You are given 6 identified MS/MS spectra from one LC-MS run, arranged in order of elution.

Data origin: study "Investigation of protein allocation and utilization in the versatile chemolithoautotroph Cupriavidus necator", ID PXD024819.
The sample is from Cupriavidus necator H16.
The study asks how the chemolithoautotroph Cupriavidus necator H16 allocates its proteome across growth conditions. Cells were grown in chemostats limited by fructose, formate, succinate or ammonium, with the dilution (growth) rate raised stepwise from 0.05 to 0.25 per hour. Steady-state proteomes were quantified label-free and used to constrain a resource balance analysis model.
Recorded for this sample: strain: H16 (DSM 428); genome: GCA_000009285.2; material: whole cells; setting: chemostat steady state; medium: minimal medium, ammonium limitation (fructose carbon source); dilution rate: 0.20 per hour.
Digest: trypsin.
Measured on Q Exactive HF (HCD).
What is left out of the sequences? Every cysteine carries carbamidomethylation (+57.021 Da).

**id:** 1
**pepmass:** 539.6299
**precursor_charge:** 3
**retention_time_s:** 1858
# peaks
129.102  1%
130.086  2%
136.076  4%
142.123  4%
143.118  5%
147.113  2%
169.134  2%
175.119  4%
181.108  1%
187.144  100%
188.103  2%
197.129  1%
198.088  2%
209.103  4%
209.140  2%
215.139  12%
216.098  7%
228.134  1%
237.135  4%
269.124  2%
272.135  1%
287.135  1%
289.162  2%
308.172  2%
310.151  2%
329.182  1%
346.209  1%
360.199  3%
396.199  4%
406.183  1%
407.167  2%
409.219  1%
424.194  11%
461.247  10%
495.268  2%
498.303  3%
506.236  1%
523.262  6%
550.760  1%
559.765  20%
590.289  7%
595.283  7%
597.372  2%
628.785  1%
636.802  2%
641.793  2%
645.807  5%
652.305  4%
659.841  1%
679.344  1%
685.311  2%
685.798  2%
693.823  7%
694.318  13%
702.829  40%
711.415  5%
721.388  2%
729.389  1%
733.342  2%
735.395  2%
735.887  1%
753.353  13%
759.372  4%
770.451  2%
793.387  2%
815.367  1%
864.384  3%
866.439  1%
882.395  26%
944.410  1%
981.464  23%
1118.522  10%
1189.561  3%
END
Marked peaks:
* 147.113 = y(1)
* 346.209 = y(4)
* 679.344 = y(7)
* 793.387 = y(8)
* 498.303 = b(4)
* 597.372 = b(5)
* 711.415 = b(6)
* 735.887 = b(14) 2+
* 129.102 = y(1)-H2O
* 130.086 = y(1)-NH3
* 329.182 = y(4)-NH3
* 729.389 = y(8)-CH4SO
Ranking:
- RLVEVNINSM(ox)VAGAK [highly likely, 90%]
PTMs: oxidation on M10 | Calculated mass: 1615.8716 Da | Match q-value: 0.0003 | Observed mass: 1615.868 Da

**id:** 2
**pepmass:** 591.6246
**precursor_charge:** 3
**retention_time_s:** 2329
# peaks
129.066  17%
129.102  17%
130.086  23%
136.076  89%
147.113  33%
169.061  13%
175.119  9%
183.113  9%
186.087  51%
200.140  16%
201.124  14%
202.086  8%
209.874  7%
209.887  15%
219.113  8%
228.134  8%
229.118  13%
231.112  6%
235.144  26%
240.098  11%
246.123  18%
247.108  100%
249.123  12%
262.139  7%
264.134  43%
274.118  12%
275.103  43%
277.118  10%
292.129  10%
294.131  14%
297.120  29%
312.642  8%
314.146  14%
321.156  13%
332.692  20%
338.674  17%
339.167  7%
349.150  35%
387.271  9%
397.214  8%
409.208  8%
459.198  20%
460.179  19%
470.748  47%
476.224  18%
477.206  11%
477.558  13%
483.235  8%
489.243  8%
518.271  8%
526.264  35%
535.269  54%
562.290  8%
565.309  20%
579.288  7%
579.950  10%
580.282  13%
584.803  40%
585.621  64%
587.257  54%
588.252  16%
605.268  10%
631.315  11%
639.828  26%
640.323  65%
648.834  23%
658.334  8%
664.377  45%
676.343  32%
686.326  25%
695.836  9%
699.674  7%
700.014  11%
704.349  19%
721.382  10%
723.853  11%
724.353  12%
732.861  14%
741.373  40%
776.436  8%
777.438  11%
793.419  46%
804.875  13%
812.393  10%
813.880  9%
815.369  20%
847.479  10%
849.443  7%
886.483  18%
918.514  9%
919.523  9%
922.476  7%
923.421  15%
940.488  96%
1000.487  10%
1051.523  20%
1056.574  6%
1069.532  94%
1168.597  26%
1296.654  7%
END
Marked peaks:
* 147.113 = y(1)
* 262.139 = y(2)
* 409.208 = y(3)
* 565.309 = y(4)
* 664.377 = y(5)
* 332.692 = y(5) 2+
* 793.419 = y(6)
* 397.214 = y(6) 2+
* 940.488 = y(7)
* 470.748 = y(7) 2+
* 1069.532 = y(8)
* 535.269 = y(8) 2+
* 1168.597 = y(9)
* 584.803 = y(9) 2+
* 1296.654 = y(10)
* 648.834 = y(10) 2+
* 741.373 = y(12) 2+
* 292.129 = b(2)
* 349.150 = b(3)
* 477.206 = b(4)
* 605.268 = b(5)
* 813.880 = b(13) 2+
* 129.102 = y(1)-H2O
* 130.086 = y(1)-NH3
* 922.476 = y(7)-H2O
* 1051.523 = y(8)-H2O
* 526.264 = y(8)-H2O 2+
* 639.828 = y(10)-H2O 2+
* 640.323 = y(10)-NH3 2+
* 732.861 = y(12)-NH3 2+
* 274.118 = b(2)-H2O
* 275.103 = b(2)-NH3
* 459.198 = b(4)-H2O
* 460.179 = b(4)-NH3
* 587.257 = b(5)-H2O
* 686.326 = b(6)-H2O
* 815.369 = b(7)-H2O
* 804.875 = b(13)-H2O 2+
* 264.134 = a(2)
* 321.156 = a(3)
* 585.621 = precursor-H2O 3+
* 186.087 = internal GQ
* 200.140 = internal QV-CO
* 201.124 = internal VE-CO
* 228.134 = internal QV
* 229.118 = internal VE
* 249.123 = internal EF-CO
* 277.118 = internal EF
* 314.146 = internal GQQ
* 518.271 = internal VRFD
* 136.076 = imm. Y
Ranking:
- QYGQQVEFEVRFDK [almost certain, 99%]
PTMs: none | Calculated mass: 1771.8529 Da | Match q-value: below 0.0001 | Observed mass: 1771.852 Da
Likely co-fragmented peptide: TM(ox)VITPTQPLPPGSYR [z=3] - y(1) 175.119, b(5) 562.290, y(5) 579.288, y(6) 676.343, y(8) 886.483

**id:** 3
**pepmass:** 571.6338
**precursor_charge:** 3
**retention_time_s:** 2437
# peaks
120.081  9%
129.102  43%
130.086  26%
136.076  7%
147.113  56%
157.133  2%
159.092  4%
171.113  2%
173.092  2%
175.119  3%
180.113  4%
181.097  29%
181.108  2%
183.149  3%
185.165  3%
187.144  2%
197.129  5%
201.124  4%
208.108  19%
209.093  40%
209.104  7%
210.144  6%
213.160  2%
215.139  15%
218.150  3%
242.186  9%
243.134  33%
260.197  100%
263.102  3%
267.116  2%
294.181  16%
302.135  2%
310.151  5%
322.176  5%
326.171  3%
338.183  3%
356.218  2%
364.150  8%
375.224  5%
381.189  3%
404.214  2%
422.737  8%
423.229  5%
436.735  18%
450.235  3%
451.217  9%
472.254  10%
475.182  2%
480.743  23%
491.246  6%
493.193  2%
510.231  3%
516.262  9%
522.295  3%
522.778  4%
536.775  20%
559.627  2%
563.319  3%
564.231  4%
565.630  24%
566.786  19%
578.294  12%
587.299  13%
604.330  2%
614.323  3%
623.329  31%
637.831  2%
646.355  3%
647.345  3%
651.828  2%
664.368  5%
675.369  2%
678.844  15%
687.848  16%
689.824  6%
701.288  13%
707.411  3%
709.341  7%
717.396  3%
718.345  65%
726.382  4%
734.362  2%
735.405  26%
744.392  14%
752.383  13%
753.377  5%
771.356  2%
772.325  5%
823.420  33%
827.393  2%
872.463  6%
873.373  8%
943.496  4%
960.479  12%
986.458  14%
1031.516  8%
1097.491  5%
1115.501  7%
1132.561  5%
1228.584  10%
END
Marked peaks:
* 147.113 = y(1)
* 260.197 = y(2)
* 375.224 = y(3)
* 522.295 = y(4)
* 752.383 = y(6)
* 823.420 = y(7)
* 960.479 = y(8)
* 480.743 = y(8) 2+
* 1031.516 = y(9)
* 516.262 = y(9) 2+
* 1132.561 = y(10)
* 566.786 = y(10) 2+
* 687.848 = y(12) 2+
* 744.392 = y(13) 2+
* 129.102 = y(1)-H2O
* 130.086 = y(1)-NH3
* 242.186 = y(2)-H2O
* 614.323 = y(11)-H2O 2+
* 678.844 = y(12)-H2O 2+
* 208.108 = b(2)-H2O
* 209.093 = b(2)-NH3
* 322.176 = b(3)-NH3
* 450.235 = b(4)-H2O
* 451.217 = b(4)-NH3
* 563.319 = b(5)-H2O
* 664.368 = b(6)-H2O
* 735.405 = b(7)-H2O
* 872.463 = b(8)-H2O
* 436.735 = b(8)-H2O 2+
* 943.496 = b(9)-H2O
* 472.254 = b(9)-H2O 2+
* 536.775 = b(10)-H2O 2+
* 587.299 = b(11)-H2O 2+
* 718.345 = b(13)-H2O 2+
* 565.630 = precursor-H2O 3+
* 173.092 = internal TA
* 181.108 = internal AH-CO
* 187.144 = internal LT-CO
* 197.129 = internal LT-H2O
* 209.104 = internal AH
* 215.139 = internal LT
* 243.134 = internal LE
* 263.102 = internal FD
* 302.135 = internal AET
* 310.151 = internal TAH
* 356.218 = internal LEL
* 364.150 = internal TFD
* 381.189 = internal TAHA
* 493.193 = internal ETFD
* 120.081 = imm. F
Ranking:
- QPLELTAHAETFDIK [almost certain, 99%]
PTMs: none | Calculated mass: 1711.8781 Da | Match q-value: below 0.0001 | Observed mass: 1711.880 Da

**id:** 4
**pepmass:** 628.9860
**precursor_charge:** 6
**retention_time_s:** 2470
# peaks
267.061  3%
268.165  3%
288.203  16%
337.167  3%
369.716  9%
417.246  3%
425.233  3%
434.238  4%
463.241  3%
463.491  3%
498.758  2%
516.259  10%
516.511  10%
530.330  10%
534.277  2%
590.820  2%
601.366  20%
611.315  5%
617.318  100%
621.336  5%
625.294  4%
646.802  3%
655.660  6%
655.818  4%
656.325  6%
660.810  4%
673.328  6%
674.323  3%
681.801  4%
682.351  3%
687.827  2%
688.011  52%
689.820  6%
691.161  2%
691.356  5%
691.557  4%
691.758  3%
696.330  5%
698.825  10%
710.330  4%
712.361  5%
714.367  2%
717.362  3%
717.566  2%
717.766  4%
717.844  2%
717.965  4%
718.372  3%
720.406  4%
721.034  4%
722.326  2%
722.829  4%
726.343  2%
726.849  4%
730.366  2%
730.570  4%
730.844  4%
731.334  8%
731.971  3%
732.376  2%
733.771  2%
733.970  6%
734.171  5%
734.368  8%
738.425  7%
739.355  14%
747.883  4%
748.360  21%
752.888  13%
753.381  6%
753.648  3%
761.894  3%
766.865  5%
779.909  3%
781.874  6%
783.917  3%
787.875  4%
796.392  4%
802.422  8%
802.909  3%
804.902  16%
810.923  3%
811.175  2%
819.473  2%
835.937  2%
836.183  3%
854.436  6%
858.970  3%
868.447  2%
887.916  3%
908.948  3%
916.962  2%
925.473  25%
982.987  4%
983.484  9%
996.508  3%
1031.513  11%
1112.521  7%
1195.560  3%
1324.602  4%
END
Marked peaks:
* 288.203 = y(2)
* 417.246 = y(3)
* 530.330 = y(4)
* 601.366 = y(5)
* 738.425 = y(6)
* 369.716 = y(6) 2+
* 434.238 = y(7) 2+
* 996.508 = y(8)
* 498.758 = y(8) 2+
* 783.917 = y(13) 2+
* 925.473 = y(16) 2+
* 617.318 = y(16) 3+
* 982.987 = y(17) 2+
* 655.660 = y(17) 3+
* 1031.513 = y(18) 2+
* 688.011 = y(18) 3+
* 721.034 = y(19) 3+
* 868.447 = y(23) 3+
* 698.825 = b(12) 2+
* 748.360 = b(13) 2+
* 804.902 = b(14) 2+
* 854.436 = b(15) 2+
* 425.233 = y(7)-H2O 2+
* 611.315 = y(10)-NH3 2+
* 916.962 = y(16)-NH3 2+
* 689.820 = b(12)-H2O 2+
* 739.355 = b(13)-H2O 2+
* 796.392 = b(14)-NH3 2+
* 983.484 = y(17) 2+ isotope
Ranking:
- NADQTTEHLRETVIVPDPADRATIEEEHALELR [highly likely, 90%]
PTMs: none | Calculated mass: 3767.8715 Da | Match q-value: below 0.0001 | Observed mass: 3767.872 Da

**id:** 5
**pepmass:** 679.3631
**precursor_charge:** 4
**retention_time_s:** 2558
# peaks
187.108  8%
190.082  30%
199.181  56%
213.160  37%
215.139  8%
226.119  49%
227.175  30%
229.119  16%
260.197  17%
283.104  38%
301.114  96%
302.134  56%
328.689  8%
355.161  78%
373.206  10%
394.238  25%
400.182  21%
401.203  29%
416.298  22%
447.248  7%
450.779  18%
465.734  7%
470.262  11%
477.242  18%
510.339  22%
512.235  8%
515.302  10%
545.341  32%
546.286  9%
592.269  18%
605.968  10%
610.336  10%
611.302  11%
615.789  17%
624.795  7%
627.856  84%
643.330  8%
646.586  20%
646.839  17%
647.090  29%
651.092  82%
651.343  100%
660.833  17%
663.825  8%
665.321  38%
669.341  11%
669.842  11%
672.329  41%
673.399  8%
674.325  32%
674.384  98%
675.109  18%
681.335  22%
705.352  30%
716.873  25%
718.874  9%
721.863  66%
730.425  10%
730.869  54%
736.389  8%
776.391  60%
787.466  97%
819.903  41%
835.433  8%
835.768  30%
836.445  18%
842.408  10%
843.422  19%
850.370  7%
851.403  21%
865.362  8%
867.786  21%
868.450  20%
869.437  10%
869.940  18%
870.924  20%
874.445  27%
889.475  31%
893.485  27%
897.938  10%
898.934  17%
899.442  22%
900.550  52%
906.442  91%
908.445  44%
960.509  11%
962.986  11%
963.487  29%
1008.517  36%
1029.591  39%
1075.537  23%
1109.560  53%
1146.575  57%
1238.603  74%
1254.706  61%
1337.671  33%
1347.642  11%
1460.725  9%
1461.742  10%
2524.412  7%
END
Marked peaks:
* 416.298 = y(3)
* 545.341 = y(4)
* 674.384 = y(5)
* 787.466 = y(6)
* 394.238 = y(6) 2+
* 900.550 = y(7)
* 450.779 = y(7) 2+
* 1029.591 = y(8)
* 515.302 = y(8) 2+
* 1254.706 = y(10)
* 627.856 = y(10) 2+
* 836.445 = y(15) 2+
* 835.433 = y(22) 3+
* 867.786 = y(23) 3+
* 651.092 = y(23) 4+
* 681.335 = b(13) 2+
* 1460.725 = b(14)
* 730.869 = b(14) 2+
* 843.422 = b(16) 2+
* 643.330 = b(18) 3+
* 328.689 = y(5)-H2O 2+
* 672.329 = b(13)-H2O 2+
* 721.863 = b(14)-H2O 2+
* 898.934 = b(17)-H2O 2+
* 675.109 = precursor-NH3 4+
* 355.161 = internal PQE
* 651.343 = y(23) 4+ isotope
* 899.442 = b(17)-H2O 2+ isotope
Ranking:
- IPNTHLVMHGSSSVPQELLEEIRK [highly likely, 90%]
PTMs: none | Calculated mass: 2713.4221 Da | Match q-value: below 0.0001 | Observed mass: 2713.423 Da
Likely co-fragmented peptide: DGQVSDVVETDYGYHIIK [z=3] - y(2) 260.197, b(3) 301.114, b(4) 400.182, y(4) 510.339, y(5) 673.399, y(6) 730.425, y(7) 893.485, y(8) 1008.517, y(9) 1109.560, y(10) 1238.603, y(11) 1337.671

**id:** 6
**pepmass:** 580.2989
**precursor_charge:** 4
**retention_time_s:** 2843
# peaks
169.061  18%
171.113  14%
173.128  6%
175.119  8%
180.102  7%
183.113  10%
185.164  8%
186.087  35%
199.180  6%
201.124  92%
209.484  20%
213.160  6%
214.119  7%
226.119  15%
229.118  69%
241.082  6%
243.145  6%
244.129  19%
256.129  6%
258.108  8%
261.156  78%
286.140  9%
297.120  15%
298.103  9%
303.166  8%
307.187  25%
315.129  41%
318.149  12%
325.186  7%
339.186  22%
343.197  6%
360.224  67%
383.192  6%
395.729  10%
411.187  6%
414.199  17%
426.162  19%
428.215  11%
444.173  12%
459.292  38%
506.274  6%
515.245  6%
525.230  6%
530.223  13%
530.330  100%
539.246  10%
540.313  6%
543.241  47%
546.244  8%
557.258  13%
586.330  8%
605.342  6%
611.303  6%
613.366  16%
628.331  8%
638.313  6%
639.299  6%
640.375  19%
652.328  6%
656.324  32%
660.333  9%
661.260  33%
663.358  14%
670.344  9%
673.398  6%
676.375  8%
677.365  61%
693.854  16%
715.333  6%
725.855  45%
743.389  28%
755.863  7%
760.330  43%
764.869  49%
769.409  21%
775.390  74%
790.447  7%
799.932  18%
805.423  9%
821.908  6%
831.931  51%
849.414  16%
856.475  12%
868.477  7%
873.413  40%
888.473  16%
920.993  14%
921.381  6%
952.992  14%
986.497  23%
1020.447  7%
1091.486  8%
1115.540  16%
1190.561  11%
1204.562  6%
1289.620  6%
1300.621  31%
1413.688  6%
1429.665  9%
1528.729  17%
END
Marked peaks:
* 261.156 = y(2)
* 360.224 = y(3)
* 459.292 = y(4)
* 530.330 = y(5)
* 677.365 = y(6)
* 339.186 = y(6) 2+
* 790.447 = y(7)
* 395.729 = y(7) 2+
* 660.333 = y(11) 2+
* 725.855 = y(12) 2+
* 775.390 = y(13) 2+
* 831.931 = y(14) 2+
* 888.473 = y(15) 2+
* 952.992 = y(16) 2+
* 229.118 = b(2)
* 286.140 = b(3)
* 414.199 = b(4)
* 543.241 = b(5)
* 656.324 = b(6)
* 769.409 = b(7)
* 868.477 = b(8)
* 1528.729 = b(13)
* 764.869 = b(13) 2+
* 243.145 = y(2)-H2O
* 244.129 = y(2)-NH3
* 343.197 = y(3)-NH3
* 613.366 = y(6)-CH4SO
* 307.187 = y(6)-CH4SO 2+
* 693.854 = y(12)-CH4SO 2+
* 743.389 = y(13)-CH4SO 2+
* 799.932 = y(14)-CH4SO 2+
* 856.475 = y(15)-CH4SO 2+
* 920.993 = y(16)-CH4SO 2+
* 525.230 = b(5)-H2O
* 638.313 = b(6)-H2O
* 639.299 = b(6)-NH3
* 755.863 = b(13)-H2O 2+
* 201.124 = a(2)
* 515.245 = a(5)
* 628.331 = a(6)
* 171.113 = internal AV
* 185.164 = internal LV-CO
* 186.087 = internal GQ
* 213.160 = internal LV
* 214.119 = internal VN
* 258.108 = internal QE
* 297.120 = internal EGQ-H2O
* 315.129 = internal EGQ
* 318.149 = internal M(ox)AV
* 428.215 = internal GQEL
* 444.173 = internal EGQE
* 530.223 = internal REED
Ranking:
- VEGQELLVMREEDIM(ox)AVVNK [almost certain, 99%]
PTMs: oxidation on M15 | Calculated mass: 2317.1658 Da | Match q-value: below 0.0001 | Observed mass: 2317.166 Da